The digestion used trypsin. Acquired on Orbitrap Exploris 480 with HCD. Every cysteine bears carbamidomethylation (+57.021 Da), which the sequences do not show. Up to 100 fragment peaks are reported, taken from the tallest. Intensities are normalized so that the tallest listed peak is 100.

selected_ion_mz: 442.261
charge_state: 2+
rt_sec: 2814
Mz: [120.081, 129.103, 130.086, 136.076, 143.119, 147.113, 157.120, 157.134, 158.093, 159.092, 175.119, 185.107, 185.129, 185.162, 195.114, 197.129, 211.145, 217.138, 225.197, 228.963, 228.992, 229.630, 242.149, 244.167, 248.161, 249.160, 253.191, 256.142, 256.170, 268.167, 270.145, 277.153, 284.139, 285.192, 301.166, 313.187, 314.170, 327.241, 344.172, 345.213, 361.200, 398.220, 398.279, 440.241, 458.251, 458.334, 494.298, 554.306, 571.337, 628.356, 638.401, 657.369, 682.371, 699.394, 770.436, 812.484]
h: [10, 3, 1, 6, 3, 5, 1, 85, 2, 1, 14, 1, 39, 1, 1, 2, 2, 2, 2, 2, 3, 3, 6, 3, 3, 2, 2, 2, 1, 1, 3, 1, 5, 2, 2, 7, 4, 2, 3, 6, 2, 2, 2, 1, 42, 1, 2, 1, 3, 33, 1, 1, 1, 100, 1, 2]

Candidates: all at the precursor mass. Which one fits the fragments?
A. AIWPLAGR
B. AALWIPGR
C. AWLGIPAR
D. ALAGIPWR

D
Matched b and y fragment ions: 4 for A, 4 for B, 2 for C and 10 for D.

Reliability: almost certain, 99%
Explained peaks: a2 157.134, y1-NH3 158.093, imm W 159.092, y1 175.119, b2 185.129, internal-IP 211.145, internal-LAG 242.149, internal-PW-CO 256.142, b3 256.170, internal-GIP 268.167, internal-PW 284.139, a4 285.192, b4 313.187, y2-NH3 344.172, y2 361.200, y3-H2O 440.241, y3 458.251, y4-NH3 554.306, y4 571.337, y5 628.356, y6-NH3 682.371, y6 699.394, y7 812.484